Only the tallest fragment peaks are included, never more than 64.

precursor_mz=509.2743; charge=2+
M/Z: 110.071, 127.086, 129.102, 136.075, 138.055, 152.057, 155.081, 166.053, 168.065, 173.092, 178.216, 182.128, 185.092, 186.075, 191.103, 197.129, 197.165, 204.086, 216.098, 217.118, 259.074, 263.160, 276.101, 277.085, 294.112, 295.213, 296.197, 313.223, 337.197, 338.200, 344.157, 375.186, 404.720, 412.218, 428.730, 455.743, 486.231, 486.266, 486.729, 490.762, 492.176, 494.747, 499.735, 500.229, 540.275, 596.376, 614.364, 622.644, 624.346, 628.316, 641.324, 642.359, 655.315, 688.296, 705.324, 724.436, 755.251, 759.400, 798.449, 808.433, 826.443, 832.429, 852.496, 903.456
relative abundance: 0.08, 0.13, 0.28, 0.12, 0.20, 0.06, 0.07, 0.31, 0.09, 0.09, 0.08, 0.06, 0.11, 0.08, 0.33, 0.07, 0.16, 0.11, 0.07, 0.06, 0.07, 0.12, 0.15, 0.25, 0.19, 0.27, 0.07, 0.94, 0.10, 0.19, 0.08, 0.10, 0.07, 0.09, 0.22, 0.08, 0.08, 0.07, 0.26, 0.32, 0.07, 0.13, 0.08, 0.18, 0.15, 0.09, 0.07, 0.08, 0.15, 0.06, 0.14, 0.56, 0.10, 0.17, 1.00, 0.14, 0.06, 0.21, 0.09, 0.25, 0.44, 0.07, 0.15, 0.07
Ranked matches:
1. KAIPVSQQM(+15.99), 99%
Theoretical neutral mass: 1016.5325 Da
Precursor error: +1.6 ppm
Intensity explained: 41%
Cleavages seen: 4 of 8
Source protein: Calpastatin (CAST, P20810)
Protein positions: 7-15
Organism: Homo sapiens
Residues the ladder does not order: K1-I3, P4-S6
Ions assigned: 705.324 y6+; 313.223 b3+; 166.053 y1+; 295.213 b3-H2O+; 277.085 y2-NH3+; 294.112 y2+; 688.296 y6-NH3+; 540.275 internal-PVSQQ; 276.101 y2-H2O+; 852.496 b8+; 724.436 b7+; 641.324 y6-CH4SO+; 412.218 internal-PVSQ; 596.376 b6+; 344.157 internal-SQQ; 296.197 b3-NH3+; 492.176 y4-NH3+; 197.129 b4-NH3++; 182.128 b2-H2O+

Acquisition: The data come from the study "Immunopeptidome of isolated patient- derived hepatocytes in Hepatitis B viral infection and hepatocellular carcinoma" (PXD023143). Organism of origin: Homo sapiens. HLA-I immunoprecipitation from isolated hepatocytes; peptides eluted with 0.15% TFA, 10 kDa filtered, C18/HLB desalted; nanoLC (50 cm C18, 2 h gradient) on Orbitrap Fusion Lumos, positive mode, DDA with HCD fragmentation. Conditions of this sample: extract: HLA-I bound peptides (immunoprecipitation). Note that the peptides were measured with no protease digestion. Spectra were acquired by HCD fragmentation; the instrument was Orbitrap Fusion Lumos.